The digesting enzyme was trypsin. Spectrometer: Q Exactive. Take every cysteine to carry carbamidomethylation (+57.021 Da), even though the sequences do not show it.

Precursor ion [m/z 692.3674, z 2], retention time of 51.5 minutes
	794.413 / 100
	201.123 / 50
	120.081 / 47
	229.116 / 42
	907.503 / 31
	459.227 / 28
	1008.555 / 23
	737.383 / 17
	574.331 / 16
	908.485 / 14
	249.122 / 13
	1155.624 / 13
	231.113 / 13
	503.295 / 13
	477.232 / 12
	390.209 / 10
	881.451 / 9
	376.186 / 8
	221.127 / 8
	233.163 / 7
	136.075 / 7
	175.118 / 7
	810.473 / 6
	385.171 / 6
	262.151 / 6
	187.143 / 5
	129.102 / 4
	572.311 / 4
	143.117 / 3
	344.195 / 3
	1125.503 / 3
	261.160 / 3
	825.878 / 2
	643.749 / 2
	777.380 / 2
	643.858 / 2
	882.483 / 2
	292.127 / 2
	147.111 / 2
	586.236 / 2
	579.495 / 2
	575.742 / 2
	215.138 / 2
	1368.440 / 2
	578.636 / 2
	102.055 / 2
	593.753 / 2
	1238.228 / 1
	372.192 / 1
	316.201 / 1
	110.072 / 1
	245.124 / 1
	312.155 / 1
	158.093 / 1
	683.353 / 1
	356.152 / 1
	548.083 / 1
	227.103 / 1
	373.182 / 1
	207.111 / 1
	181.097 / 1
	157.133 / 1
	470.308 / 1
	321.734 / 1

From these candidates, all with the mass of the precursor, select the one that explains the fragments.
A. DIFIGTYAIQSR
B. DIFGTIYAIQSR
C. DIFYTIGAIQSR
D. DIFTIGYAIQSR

D, which is DIFTIGYAIQSR.

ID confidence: 0.99
Interpreted peaks: {"y1": 175.118, "y2": 262.151, "y3": 390.209, "y4": 503.295, "y5": 574.331, "y6": 737.383, "y7": 794.413, "y8": 907.503, "y9": 1008.555, "y10": 1155.624, "b2": 229.116, "b3": 376.186, "b4": 477.232, "b8": 881.451, "y1-NH3": 158.093, "y2-NH3": 245.124, "y3-H2O": 372.192, "y3-NH3": 373.182, "y7-NH3": 777.380, "b4-H2O": 459.227, "b5-H2O": 572.311, "a2": 201.123, "precursor-H2O²⁺": 683.353, "internal TI-CO": 187.143, "internal TI": 215.138, "internal FT-CO": 221.127, "internal FT-H2O": 231.113, "internal IF-CO": 233.163, "internal FT": 249.122, "internal IF": 261.160, "internal GYA": 292.127, "Imm-F": 120.081, "Imm-Y": 136.075}